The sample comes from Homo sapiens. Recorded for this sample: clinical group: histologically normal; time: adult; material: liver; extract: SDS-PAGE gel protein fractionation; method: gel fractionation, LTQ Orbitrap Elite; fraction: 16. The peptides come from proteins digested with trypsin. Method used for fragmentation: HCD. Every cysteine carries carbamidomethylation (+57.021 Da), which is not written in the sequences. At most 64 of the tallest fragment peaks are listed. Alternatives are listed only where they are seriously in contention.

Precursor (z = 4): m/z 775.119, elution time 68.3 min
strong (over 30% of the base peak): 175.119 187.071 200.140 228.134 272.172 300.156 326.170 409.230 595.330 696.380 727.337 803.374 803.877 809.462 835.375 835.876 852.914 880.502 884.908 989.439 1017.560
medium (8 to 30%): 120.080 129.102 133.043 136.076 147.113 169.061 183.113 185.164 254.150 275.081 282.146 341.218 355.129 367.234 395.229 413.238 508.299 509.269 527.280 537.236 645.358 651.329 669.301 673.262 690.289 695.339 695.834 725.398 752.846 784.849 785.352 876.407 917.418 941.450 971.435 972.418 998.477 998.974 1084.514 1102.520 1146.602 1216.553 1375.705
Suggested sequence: EGLLNCSTNLNLVTDCM[Oxidation]EHALTSVHPR (confidence 99%)
Mods: oxidation on M17
Protein match: 17-beta-hydroxysteroid dehydrogenase type 6 (HSD17B6, O14756)
Protein positions: 252-278
Species: Homo sapiens
Measured neutral mass: 3096.447 Da
Labelled peaks: [(175.119, "y1"), (272.172, "y2"), (409.230, "y3"), (508.299, "y4"), (595.330, "y5"), (696.380, "y6"), (809.462, "y7"), (880.502, "y8"), (1017.560, "y9"), (1146.602, "y10"), (727.337, "y12^2"), (784.849, "y13^2"), (835.375, "y14^2"), (884.908, "y15^2"), (941.450, "y16^2"), (998.477, "y17^2"), (187.071, "b2"), (300.156, "b3"), (413.238, "b4"), (527.280, "b5"), (989.439, "b9"), (1102.520, "b10"), (1216.553, "b11"), (695.339, "y12-64^2"), (803.374, "y14-64^2"), (852.914, "y15-64^2"), (169.061, "b2-18"), (282.146, "b3-18"), (395.229, "b4-18"), (509.269, "b5-18"), (669.301, "b6-18"), (972.418, "b9-17"), (1084.514, "b10-18"), (200.140, "internal LN-28"), (228.134, "internal LN"), (275.081, "internal NC"), (341.218, "internal LLN"), (133.043, "immonium C(cam)"), (785.352, "y13^2+i"), (803.877, "y14-64^2+i"), (835.876, "y14^2+i"), (998.974, "y17^2+i")]